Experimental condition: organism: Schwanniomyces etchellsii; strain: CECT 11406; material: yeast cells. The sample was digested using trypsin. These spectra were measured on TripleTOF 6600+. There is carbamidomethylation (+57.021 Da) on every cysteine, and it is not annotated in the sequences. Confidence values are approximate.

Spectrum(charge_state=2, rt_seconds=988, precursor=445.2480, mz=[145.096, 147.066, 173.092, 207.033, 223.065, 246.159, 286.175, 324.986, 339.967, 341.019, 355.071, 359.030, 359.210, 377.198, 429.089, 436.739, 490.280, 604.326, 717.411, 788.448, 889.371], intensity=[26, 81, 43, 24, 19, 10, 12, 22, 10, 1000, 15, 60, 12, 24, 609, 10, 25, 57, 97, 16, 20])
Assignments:
mz,ion
145.10,a2
173.09,b2
246.16,y2
286.18,b3
359.21,y6^2
377.20,y3
436.74,precursor-NH3^2
490.28,y4
604.33,y5
717.41,y6
788.45,y7
Possible sequences:
- TALNLMAR (99%)
Modifications: none
Monoisotopic mass: 888.4851 Da
Error: -4.1 ppm
Explained intensity: 15%
Bonds covered: 6 of 7
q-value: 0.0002
Neutral mass: 888.481 Da